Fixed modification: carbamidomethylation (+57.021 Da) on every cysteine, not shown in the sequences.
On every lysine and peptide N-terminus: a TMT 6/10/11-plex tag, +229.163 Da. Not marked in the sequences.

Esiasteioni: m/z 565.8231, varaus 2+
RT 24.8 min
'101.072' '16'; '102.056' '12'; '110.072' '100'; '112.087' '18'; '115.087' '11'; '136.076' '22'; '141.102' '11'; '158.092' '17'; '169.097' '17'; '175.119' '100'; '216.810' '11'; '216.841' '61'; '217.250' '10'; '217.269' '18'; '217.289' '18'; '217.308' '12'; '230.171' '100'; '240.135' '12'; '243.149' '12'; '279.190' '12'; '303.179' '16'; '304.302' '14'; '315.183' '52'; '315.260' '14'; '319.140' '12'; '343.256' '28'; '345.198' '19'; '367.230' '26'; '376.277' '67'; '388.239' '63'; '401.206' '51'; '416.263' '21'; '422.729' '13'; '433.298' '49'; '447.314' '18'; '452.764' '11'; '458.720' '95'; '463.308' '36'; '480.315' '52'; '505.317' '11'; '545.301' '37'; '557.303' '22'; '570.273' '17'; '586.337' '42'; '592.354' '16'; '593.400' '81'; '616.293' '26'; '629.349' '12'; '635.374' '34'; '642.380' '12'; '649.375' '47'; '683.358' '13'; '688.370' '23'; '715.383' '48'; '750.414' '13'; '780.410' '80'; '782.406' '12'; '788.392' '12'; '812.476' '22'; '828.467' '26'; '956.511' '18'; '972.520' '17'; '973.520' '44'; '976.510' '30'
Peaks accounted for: y1 +R (175.12); y2 +Q (303.18); y3 +L (416.26); y4 +E (545.30); y6 +QD (788.39); b1 +L (343.26); b3 +QD (586.34); b4 +E (715.38); b5 +L (828.47); b6 +Q (956.51); y1-NH3 (158.09); a1 (315.26); precursor-NH3^2 (557.30); imm(Q) (101.07); imm(E) (102.06); imm(R-NH3) (112.09); tag ion (230.17)
Best candidate: LQDELQR
Chance of being right: 0.90
Runners-up: n/a
Formula: C45[13C]4H84N13[15N]O16
Intensity explained: 28%
Cleavages seen: 5 of 6
From protein: Cingulin (Cgn, A0ABK0LBY8)
Residues: 921-927
Protein's organism: Rattus norvegicus
Order taken from the database: Q2-D3

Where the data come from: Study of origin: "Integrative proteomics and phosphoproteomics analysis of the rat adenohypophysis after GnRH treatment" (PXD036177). The sample comes from Rattus norvegicus. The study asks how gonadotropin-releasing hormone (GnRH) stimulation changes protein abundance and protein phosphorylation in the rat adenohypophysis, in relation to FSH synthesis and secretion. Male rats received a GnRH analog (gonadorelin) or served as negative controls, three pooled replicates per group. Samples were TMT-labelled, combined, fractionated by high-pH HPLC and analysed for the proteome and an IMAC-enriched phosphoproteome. Experimental condition: material: adenohypophysis; multiplexed conditions: negative control and GnRH (gonadorelin) treated. The peptides come from proteins digested with trypsin. The instrument was Q Exactive HF, and the fragmentation method was HCD.